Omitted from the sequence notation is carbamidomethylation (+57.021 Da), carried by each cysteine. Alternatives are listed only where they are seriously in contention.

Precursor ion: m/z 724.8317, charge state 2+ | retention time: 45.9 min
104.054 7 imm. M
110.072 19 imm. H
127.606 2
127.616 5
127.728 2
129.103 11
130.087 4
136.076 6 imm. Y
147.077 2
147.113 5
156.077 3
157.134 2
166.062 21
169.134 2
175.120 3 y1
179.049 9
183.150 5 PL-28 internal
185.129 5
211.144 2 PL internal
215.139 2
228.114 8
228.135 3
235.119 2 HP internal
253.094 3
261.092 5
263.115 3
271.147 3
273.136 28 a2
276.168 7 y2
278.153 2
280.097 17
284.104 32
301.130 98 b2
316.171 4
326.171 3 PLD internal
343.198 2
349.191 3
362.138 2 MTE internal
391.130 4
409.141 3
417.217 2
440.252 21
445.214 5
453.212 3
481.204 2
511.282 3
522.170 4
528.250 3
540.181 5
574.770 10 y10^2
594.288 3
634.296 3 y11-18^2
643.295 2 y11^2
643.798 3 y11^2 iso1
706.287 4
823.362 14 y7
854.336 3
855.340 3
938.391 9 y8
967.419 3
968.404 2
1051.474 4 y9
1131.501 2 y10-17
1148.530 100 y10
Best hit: YHPLDGMTEETR
ID confidence: 99%
Modifications: none
Formula: C61H93N17O22S
Precursor mass error: +6.0 ppm
Cleavages seen: 7 of 11
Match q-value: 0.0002
Measured neutral mass: 1447.649 Da

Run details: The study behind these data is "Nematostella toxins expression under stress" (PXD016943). Derived from Nematostella vectensis. Sample details: material: whole polyps (3 females pooled); strain: North Carolina population; treatment: control (20 °C, normal conditions). The protein sample was treated with trypsin for digestion. The instrument in this experiment was Q Exactive; ions were fragmented by HCD.